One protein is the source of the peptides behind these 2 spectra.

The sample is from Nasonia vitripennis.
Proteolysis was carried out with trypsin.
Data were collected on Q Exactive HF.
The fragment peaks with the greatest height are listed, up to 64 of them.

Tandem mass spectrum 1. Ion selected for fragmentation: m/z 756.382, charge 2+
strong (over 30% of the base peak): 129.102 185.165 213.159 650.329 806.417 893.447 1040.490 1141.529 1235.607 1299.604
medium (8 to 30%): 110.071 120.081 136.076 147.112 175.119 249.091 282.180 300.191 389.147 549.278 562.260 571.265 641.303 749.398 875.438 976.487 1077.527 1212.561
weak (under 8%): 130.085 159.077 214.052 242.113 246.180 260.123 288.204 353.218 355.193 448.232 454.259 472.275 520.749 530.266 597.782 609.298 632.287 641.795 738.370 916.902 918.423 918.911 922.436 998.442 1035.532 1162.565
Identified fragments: y1 +R = 175.119; y2 +L = 288.204; y3 +C(+57.02) = 448.232; y4 +T = 549.278; y5 +T = 650.329; y6 +V = 749.398; y7 +G = 806.417; y8 +S = 893.447; y9 +M(+15.99) = 1040.490; y9^2 = 520.749; y10 +T = 1141.529; y10^2 = 571.265; y11 +A = 1212.561; y12 +S = 1299.604; b2 +LV = 213.159; b3 +S = 300.191; b5 +AT = 472.275; y8-H2O = 875.438; y9-CH4SO = 976.487; y10-CH4SO = 1077.527; y10-H2O^2 = 562.260; y11-H2O^2 = 597.782; y12-CH4SO = 1235.607; y12-H2O^2 = 641.303; y12-NH3^2 = 641.795; b3-H2O = 282.180; b4-H2O = 353.218; b5-H2O = 454.259; a2 = 185.165; int SA = 159.077; int SAT-H2O = 242.113; int TM(+15.99) = 249.091; int SAT = 260.123
Leading candidate: LVSATM(+15.99)SGVTTC(+57.02)LR - 99%

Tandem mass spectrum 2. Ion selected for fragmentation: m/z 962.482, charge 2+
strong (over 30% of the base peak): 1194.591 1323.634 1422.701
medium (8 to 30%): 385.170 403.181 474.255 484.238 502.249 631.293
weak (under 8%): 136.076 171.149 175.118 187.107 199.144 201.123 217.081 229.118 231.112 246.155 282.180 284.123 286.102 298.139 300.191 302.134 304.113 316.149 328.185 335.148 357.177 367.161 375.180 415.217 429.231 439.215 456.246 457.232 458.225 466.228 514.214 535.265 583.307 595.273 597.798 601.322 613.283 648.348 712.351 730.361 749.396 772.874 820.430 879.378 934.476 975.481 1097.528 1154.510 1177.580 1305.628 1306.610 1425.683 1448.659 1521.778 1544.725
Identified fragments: y1 +R = 175.118; y2 +C(+57.02) = 335.148; y4 +SI = 535.265; y5 +L = 648.348; y6 +T = 749.396; y7 +A = 820.430; y8 +N = 934.476; y10 +PY = 1194.591; y10^2 = 597.798; y11 +E = 1323.634; y12 +V = 1422.701; y13 +V = 1521.778; b2 +VS = 187.107; b3 +D = 302.134; b4 +T = 403.181; b5 +V = 502.249; b6 +V = 601.322; b7 +E = 730.361; y11-H2O = 1305.628; y11-NH3 = 1306.610; b3-H2O = 284.123; b4-H2O = 385.170; b5-H2O = 484.238; b6-H2O = 583.307; b7-H2O = 712.351; a5 = 474.255; int VV-CO = 171.149; int VV = 199.144; int TV = 201.123; int DT = 217.081; int VE = 229.118; int TVV-H2O = 282.180; int SDT-H2O = 286.102; int DTV-H2O = 298.139; int TVV = 300.191; int SDT = 304.113; int DTV = 316.149; int VVE = 328.185; int DTVV = 415.217; int TVVE = 429.231; imm. Y = 136.076
Leading candidate: VSDTVVEPYNATLSIC(+57.02)R - 99%

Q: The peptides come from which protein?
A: Tubulin beta chain (100116454, A0A7M7G2J8).

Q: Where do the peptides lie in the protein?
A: VSDTVVEPYNATLSICR (175-191), LVSATMSGVTTCLR (228-241).

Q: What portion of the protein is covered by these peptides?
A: The sequence coverage is 31 of 447 residues, equal to 7%.